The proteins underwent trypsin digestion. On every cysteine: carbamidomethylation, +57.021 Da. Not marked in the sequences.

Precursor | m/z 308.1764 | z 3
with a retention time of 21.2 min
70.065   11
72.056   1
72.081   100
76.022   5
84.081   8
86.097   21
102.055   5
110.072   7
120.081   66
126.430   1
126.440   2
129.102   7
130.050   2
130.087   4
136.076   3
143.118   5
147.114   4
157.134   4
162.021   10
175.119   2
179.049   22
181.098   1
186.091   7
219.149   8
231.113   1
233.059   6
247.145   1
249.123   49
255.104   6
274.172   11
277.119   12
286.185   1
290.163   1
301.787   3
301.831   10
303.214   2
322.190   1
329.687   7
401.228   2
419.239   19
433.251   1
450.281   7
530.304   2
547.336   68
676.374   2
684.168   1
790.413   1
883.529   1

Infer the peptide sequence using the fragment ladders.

Converting the precursor at m/z 308.1764 (3+) to neutral mass gives 921.507 Da.

Beginning at water plus a proton (19.018), read the y ions from the C-terminus:
y1 147.114: +128.096 = K
y2 303.214: +156.100 = R
y3 450.281: +147.067 = F
y4 547.336: +97.055 = P
y5 676.374: +129.038 = E
Last y ion to whole peptide (MH+): 246.14 = a gap that may be F + V (this step gives no order)

From these steps alone: (246.14 Da)EPFRK.

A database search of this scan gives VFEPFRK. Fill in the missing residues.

Gap 246.14 -> VF (246.137)
Its calculated mass is 921.507 Da, and the precursor gives 921.507.

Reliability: confident, 99%
Assignments: 147.114 (y1); 303.214 (y2); 450.281 (y3); 547.336 (y4); 274.172 (y4++); 676.374 (y5); 247.145 (b2); 129.102 (y1-H2O); 130.087 (y1-NH3); 286.185 (y2-NH3); 433.251 (y3-NH3); 530.304 (y4-NH3); 329.687 (y5-H2O++); 219.149 (a2); 249.123 (internal FE-CO); 277.119 (internal FE); 401.228 (internal PFR); 70.065 (immonium P); 72.081 (immonium V); 84.081 (immonium K-NH3); 102.055 (immonium E); 120.081 (immonium F)